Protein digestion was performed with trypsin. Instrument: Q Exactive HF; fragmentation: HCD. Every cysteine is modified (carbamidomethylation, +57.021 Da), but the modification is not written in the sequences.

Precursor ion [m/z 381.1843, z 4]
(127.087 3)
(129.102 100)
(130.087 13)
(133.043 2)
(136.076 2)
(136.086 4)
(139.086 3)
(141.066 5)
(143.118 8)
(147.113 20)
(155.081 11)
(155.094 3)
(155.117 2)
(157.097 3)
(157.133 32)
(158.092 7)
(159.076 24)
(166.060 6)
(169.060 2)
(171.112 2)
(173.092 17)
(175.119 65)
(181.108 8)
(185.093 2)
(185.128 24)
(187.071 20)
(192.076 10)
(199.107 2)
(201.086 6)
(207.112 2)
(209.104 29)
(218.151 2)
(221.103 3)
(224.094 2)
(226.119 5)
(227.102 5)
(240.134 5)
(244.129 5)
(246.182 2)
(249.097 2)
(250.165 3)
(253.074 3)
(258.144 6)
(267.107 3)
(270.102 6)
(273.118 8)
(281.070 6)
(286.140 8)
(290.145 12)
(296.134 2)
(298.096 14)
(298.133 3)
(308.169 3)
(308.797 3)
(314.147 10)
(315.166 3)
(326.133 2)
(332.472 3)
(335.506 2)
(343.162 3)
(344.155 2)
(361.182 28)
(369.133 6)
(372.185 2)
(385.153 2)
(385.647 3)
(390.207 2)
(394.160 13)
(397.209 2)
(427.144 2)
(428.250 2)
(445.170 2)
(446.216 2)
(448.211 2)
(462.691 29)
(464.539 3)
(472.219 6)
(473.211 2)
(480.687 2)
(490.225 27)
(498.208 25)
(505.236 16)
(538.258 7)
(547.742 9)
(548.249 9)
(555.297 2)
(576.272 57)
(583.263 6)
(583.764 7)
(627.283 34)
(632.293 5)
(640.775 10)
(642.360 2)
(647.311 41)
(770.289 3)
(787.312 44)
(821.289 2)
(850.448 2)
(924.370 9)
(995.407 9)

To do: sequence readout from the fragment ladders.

Precursor m/z = 381.1843, charge = 4+, neutral mass = 1520.708 Da.

From a start of water plus a proton (19.018), the y ions read from the C-terminal end:
y1 175.119: +156.101 = R
y2 290.145: +115.026 = D
y3 361.182: +71.037 = A
y4 490.225: +129.043 = E
y5 627.283: +137.058 = H
y6 787.312: +160.029 = C(+57.02)
y7 924.370: +137.058 = H
y8 995.407: +71.037 = A
Subtracting the last y ion from MH+: 526.31 = an unresolved gap

Partial sequence: (526.31 Da)AHCHEADR.

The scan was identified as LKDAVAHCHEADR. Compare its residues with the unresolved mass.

LKDAV weighs 526.311, for the gap of 526.31.
Whole peptide: calculated 1520.715 Da, measured 1520.708.

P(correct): 0.99
Peak assignments:
175.119 y1
290.145 y2
361.182 y3
490.225 y4
627.283 y5
314.147 y5++
787.312 y6
394.160 y6++
924.370 y7
462.691 y7++
308.797 y7+++
995.407 y8
498.208 y8++
332.472 y8+++
547.742 y9++
583.263 y10++
640.775 y11++
428.250 b4
158.092 y1-NH3
273.118 y2-NH3
344.155 y3-NH3
472.219 y4-H2O
770.289 y6-NH3
385.153 y6-H2O++
385.647 y6-NH3++
286.140 internal DAV
308.169 internal VAH
315.166 internal KDA
369.133 internal AHC
133.043 imm. C(cam)
548.249 y9++ isotope
583.764 y10++ isotope